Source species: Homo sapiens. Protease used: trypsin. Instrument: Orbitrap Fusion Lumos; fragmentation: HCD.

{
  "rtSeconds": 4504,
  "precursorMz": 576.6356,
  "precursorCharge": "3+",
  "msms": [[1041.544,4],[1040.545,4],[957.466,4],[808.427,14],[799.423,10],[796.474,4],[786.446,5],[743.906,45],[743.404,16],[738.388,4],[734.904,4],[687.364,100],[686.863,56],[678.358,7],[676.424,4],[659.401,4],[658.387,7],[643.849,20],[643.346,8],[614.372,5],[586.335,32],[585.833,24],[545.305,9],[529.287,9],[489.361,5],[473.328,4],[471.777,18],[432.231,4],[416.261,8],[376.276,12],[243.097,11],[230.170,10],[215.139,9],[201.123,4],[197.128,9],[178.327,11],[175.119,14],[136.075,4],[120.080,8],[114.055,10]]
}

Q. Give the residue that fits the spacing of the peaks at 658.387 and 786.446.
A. The residue mass of glutamine (Q) is 128.059, which matches the gap of 128.059.

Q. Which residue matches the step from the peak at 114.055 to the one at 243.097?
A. Subtraction gives 129.042, which matches the residue mass of glutamate (E) (129.043).

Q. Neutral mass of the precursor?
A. 1726.885 Da; that is (m/z − 1.00728) times 3.

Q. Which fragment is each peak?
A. y1 +R at 175.12, y3 +QL at 416.26, y4 +E at 545.31, y5 +I at 658.39, y6 +Q at 786.45, y7++ +R at 471.78, y8++ +D at 529.29, y9++ +L at 585.83, y10++ +D at 643.35, y11++ +S at 686.86, y12++ +I at 743.40, b1 +[+42.0106]-A at 114.06, b2 +E at 243.10, y8-NH3 at 1040.55, int IS at 201.12, y9++ isotope at 586.34, y8-NH3 isotope at 1041.54

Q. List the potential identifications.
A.
1. [+42.0106]-AEISDLDRQIEQLR, near certain

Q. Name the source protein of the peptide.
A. Serine/threonine-protein phosphatase 4 catalytic subunit (PPP4C, P60510), residues 2 to 15.

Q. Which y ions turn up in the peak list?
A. y1, y3, y4, y5, y6, y7, y8, y9, y10, y11 and y12.